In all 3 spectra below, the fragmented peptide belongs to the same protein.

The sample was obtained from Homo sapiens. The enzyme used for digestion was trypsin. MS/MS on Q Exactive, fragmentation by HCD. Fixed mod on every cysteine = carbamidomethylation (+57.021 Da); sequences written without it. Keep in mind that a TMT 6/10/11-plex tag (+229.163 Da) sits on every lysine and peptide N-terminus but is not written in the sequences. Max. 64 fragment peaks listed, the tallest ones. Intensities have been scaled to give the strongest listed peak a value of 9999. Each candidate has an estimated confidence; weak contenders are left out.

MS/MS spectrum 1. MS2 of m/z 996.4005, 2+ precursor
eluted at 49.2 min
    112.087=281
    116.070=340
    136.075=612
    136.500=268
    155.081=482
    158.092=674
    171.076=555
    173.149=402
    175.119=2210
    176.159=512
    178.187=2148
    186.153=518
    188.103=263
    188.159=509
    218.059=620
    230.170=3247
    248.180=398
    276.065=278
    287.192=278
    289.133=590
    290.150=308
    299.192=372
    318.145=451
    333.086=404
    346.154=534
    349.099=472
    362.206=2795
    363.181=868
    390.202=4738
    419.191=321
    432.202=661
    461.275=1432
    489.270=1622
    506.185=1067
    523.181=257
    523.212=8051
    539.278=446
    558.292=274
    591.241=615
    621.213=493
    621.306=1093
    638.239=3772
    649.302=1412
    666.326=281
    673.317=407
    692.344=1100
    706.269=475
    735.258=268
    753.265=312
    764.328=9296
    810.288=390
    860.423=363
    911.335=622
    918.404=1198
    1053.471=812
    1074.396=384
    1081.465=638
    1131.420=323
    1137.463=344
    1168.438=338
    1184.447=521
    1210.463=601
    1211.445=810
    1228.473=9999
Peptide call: CVCDPGYTGDDCGMR (99%)
Matched peaks: 112.087 = imm. R-NH3 | 136.075 = imm. Y | 155.081 = int PG | 158.092 = y1-NH3+ | 175.119 = y1+ | 218.059 = int CG | 230.170 = tag ion | 276.065 = int CD | 289.133 = y2-NH3+ | 318.145 = int PGY | 333.086 = int DCG | 346.154 = y3-NH3+ | 349.099 = int CGM | 362.206 = a1+ | 363.181 = y3+ | 390.202 = b1+ | 419.191 = int PGYT | 461.275 = a2+ | 489.270 = b2+ | 506.185 = y4-NH3+ | 523.212 = y4+ | 591.241 = int PGYTGD | 621.213 = y5-NH3+ | 621.306 = a3+ | 638.239 = y5+ | 649.302 = b3+ | 735.258 = y6-H2O+ | 753.265 = y6+ | 764.328 = b4+ | 810.288 = y7+ | 911.335 = y8+ | 918.404 = b6+ | 1053.471 = a7+ | 1074.396 = y9+ | 1081.465 = b7+ | 1131.420 = y10+ | 1210.463 = y11-H2O+ | 1211.445 = y11-NH3+ | 1228.473 = y11+

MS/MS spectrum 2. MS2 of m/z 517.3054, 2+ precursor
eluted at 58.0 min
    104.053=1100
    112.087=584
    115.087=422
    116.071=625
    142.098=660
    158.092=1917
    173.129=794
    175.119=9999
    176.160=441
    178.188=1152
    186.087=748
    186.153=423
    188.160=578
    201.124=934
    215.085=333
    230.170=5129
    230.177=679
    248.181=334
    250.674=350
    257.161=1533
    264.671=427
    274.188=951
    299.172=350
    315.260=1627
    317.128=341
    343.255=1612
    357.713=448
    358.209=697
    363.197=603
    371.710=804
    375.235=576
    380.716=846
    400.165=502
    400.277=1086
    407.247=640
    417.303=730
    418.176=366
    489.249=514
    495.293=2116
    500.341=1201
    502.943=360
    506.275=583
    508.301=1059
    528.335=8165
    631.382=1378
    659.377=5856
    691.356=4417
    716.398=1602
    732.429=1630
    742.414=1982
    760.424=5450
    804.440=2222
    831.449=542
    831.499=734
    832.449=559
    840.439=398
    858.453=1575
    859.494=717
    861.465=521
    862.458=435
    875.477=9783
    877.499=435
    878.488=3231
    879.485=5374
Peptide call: LGQMTVR (99%)
Matched peaks: 104.053 = imm. M | 112.087 = imm. R-NH3 | 158.092 = y1-NH3+ | 173.129 = int TV-CO | 175.119 = y1+ | 186.087 = int GQ | 201.124 = int TV | 230.170 = tag ion | 257.161 = y2-NH3+ | 274.188 = y2+ | 315.260 = a1+ | 317.128 = int GQM | 343.255 = b1+ | 358.209 = y3-NH3+ | 375.235 = y3+ | 400.277 = b2+ | 418.176 = int GQMT | 489.249 = y4-NH3+ | 500.341 = a3+ | 506.275 = y4+ | 508.301 = parent-H2O++ | 528.335 = b3+ | 631.382 = a4+ | 659.377 = b4+ | 691.356 = y6+ | 732.429 = a5+ | 742.414 = b5-H2O+ | 760.424 = b5+ | 831.499 = a6+ | 859.494 = b6+

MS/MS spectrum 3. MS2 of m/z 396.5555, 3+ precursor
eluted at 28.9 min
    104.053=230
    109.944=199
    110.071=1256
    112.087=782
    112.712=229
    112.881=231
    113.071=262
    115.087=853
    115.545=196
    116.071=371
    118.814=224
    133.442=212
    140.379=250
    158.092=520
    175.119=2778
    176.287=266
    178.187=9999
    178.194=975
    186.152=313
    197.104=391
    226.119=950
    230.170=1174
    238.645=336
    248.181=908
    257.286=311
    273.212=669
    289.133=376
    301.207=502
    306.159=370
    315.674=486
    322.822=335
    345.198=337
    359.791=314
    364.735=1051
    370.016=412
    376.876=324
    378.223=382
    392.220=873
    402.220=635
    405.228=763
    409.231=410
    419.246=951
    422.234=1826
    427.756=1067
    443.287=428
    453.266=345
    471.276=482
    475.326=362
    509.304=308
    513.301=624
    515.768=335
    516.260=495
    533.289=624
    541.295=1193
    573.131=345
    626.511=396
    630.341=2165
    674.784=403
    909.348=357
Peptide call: DGRPQVMR (99%)
Matched peaks: 104.053 = imm. M | 112.087 = imm. R-NH3 | 158.092 = y1-NH3+ | 175.119 = y1+ | 230.170 = tag ion | 289.133 = y2-NH3+ | 306.159 = y2+ | 315.674 = y5++ | 345.198 = b1+ | 392.220 = b5++ | 402.220 = b2+ | 405.228 = y3+ | 422.234 = y7++ | 516.260 = y4-NH3+ | 533.289 = y4+ | 541.295 = b3-NH3+ | 630.341 = y5+

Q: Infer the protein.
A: Tenascin-X (TNXB, P22105).